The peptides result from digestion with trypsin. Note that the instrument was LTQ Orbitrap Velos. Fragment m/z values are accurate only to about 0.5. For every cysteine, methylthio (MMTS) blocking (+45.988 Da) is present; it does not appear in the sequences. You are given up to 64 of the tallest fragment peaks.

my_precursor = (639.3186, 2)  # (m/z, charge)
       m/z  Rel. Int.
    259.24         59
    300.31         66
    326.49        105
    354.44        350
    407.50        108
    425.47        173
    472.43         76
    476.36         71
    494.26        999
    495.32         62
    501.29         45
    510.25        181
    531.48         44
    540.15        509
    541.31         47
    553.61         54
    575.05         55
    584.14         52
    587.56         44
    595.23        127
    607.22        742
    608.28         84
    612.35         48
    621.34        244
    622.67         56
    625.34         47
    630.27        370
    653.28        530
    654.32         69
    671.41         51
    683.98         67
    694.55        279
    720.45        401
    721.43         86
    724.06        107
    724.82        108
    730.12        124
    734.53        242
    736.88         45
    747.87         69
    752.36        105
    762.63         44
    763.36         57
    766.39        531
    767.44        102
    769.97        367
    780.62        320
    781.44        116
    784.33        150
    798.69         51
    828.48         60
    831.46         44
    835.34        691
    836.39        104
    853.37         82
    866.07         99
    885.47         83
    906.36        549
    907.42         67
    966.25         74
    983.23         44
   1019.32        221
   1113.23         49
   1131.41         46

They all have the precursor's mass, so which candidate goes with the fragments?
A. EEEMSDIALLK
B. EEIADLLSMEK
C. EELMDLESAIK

The answer is B. Matched fragment ions of the b and y series: 6 for A, 13 for B and 6 for C.

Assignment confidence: 0.99
Peak labels:
494.26 → y4
495.32 → y4 isotope
510.25 → y9^2+
540.15 → b5-H2O
541.31 → b5-H2O isotope
607.22 → y5
608.28 → y5 isotope
630.27 → parent-H2O^2+
653.28 → b6-H2O
654.32 → b6-H2O isotope
671.41 → b6
720.45 → y6
721.43 → y6 isotope
766.39 → b7-H2O
767.44 → b7-H2O isotope
784.33 → b7
835.34 → y7
836.39 → y7 isotope
853.37 → b8-H2O
906.36 → y8
907.42 → y8 isotope
1019.32 → y9